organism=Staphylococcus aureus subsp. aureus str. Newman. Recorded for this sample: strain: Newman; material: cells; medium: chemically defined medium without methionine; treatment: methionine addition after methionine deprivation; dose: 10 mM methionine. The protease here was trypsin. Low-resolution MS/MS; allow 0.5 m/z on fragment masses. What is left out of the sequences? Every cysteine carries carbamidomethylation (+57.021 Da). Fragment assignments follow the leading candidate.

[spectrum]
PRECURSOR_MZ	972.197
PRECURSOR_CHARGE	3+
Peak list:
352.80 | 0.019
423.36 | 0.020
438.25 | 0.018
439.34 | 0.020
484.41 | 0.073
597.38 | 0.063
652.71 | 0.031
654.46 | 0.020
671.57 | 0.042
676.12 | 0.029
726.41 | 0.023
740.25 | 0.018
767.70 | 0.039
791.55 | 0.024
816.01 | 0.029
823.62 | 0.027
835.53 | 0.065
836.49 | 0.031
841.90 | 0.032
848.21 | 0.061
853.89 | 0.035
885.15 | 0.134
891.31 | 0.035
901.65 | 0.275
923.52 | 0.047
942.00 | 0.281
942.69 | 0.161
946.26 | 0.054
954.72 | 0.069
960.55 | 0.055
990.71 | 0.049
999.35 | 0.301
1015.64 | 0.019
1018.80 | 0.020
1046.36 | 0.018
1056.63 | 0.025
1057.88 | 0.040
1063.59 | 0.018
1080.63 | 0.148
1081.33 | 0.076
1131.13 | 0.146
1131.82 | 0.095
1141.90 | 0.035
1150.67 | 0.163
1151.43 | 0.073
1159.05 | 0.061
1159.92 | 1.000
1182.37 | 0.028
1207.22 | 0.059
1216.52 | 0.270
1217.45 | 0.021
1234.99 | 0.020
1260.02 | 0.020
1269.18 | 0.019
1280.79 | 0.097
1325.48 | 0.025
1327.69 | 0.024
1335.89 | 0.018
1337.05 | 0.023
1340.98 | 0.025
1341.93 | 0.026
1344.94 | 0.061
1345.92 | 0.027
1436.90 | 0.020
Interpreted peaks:
m/z 1341.93: y12
m/z 671.57: y12^2
m/z 942.00: y18^2
m/z 999.35: y19^2 +N
m/z 1080.63: y20^2 +Y
m/z 1131.13: y21^2 +T
m/z 1159.92: y22^2 +G
m/z 1216.52: y23^2 +I
m/z 1344.94: y25^2 +EQ
m/z 484.41: b4
m/z 597.38: b5 +I
m/z 654.46: b6 +G
m/z 1150.67: y22-H2O^2
m/z 901.65: b8-NH3
ID: IIEQIGTYNPTSANAPEIK(+8)VDEALALK(+8)
Probability correct: 90%
PTMs: a heavy SILAC label on K19 and a heavy SILAC label on K27 | Share of listed intensity explained: 59% | Cleavages seen: 8 of 26 | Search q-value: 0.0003 | Taxon: Staphylococcus aureus